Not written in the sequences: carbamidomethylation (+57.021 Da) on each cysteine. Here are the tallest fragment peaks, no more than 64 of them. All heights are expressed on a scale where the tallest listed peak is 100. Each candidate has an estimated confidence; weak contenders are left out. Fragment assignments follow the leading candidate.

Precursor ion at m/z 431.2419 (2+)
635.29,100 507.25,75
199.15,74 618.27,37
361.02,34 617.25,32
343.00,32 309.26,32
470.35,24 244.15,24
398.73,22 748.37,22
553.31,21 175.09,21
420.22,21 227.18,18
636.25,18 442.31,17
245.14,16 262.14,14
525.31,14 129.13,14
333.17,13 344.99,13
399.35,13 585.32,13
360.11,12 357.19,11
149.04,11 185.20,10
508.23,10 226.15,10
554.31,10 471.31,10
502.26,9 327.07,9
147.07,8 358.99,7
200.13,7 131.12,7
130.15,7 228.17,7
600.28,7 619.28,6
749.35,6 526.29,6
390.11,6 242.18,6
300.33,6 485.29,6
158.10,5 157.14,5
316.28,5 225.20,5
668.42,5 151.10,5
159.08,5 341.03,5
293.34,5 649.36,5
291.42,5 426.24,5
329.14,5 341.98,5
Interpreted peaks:
y1 +R: 175.09
y2 +S: 262.14
y3 +A: 333.17
y4 +S: 420.22
y5 +S: 507.25
y6 +Q: 635.29
y7 +L: 748.37
b2 +LL: 227.18
b4 +QS: 442.31
b6 +SA: 600.28
y1-18: 157.14
y1-17: 158.10
y2-18: 244.15
y6-17: 618.27
a2: 199.15
y5+i: 508.23
y6-17+i: 619.28
y6+i: 636.25
y7+i: 749.35
Proposed peptide: LLQSSASR
How sure: 0.99
Formula: C35H64N12O13 | Precursor mass error: -2.7 ppm | Share of listed intensity explained: 50% | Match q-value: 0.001 | Observed mass: 860.469 Da | Specificity: one end was not made by the enzyme

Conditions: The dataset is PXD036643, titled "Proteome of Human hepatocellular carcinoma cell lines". The sample derives from Homo sapiens. Conditions of this sample: run type: fraction series; strain: HCCLM3; material: cultured cells; health: hepatocellular carcinoma; medium: DMEM with 10% fetal bovine serum; extract: whole-cell lysate tryptic peptides, high-pH reversed-phase fractionated; fraction: 4. Protease used: trypsin. MS instrument: Q Exactive HF | fragmentation: HCD. Expect fragment mass errors of up to 0.5 m/z.